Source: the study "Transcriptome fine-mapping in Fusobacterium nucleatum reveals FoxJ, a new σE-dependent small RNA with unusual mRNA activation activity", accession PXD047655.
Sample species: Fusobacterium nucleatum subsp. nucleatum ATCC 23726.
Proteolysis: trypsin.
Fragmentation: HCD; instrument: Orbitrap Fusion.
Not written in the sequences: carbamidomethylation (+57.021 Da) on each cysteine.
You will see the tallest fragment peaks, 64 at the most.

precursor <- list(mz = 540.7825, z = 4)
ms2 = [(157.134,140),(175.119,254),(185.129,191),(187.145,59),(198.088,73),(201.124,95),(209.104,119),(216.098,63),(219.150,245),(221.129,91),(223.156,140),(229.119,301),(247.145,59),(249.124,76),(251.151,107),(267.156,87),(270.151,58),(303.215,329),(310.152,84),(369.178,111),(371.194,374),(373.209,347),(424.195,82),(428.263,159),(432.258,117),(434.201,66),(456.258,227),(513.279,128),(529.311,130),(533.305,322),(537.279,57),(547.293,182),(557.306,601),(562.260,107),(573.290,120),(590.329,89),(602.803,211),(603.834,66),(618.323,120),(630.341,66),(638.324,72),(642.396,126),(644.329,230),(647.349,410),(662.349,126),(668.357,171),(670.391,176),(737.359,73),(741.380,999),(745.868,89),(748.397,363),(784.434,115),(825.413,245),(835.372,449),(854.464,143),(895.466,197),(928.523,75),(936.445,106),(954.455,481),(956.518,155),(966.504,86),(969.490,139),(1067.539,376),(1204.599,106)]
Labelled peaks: 741.380 [b13-NH3^2+], 557.306 [b5], 954.455 [y7], 1067.539 [y8], 303.215 [y2], 533.305 [y4], 175.119 [y1], 825.413 [y6], 456.258 [b4], 602.803 [y9^2+], 547.293 [b10^2+], 670.391 [b6], 668.357 [b12^2+], 428.263 [a4], 956.518 [b9], 223.156 [internal HI-CO], 529.311 [a5], 642.396 [a6], 662.349 [y5], 209.104 [internal AH], 432.258 [y3], 784.434 [b7], 251.151 [internal HI], 936.445 [y7-H2O], 1204.599 [y9], 745.868 [y12^2+], 267.156 [y4^2+], 310.152 [internal TAH], 424.195 [internal NTAH], 928.523 [a9], 198.088 [internal NT-H2O], 737.359 [y12-NH3^2+], 638.324 [y10^2+], 603.834 [b11^2+], 216.098 [internal NT], 270.151 [b5-H2O^2+]
Candidate peptides: {"ERGITINTAHIEYETEKR": 0.99}
Mods: none; Molecular formula: C92H150N28O32; Monoisotopic mass: 2159.0971 Da; Precursor mass error: +1.8 ppm; Backbone bonds with an ion: 14 of 17; Protein's organism: Fusobacterium nucleatum; Measured neutral mass: 2159.101 Da; Order not shown by the fragments: E1-I4
Further peaks fit a co-eluting peptide: LAFTGSTAVGR, charge 2, m/z 540.30; its peaks: 185.129 [b2], 590.329 [y6], 647.349 [y7], 748.397 [y8], 895.466 [y9], 966.504 [y10]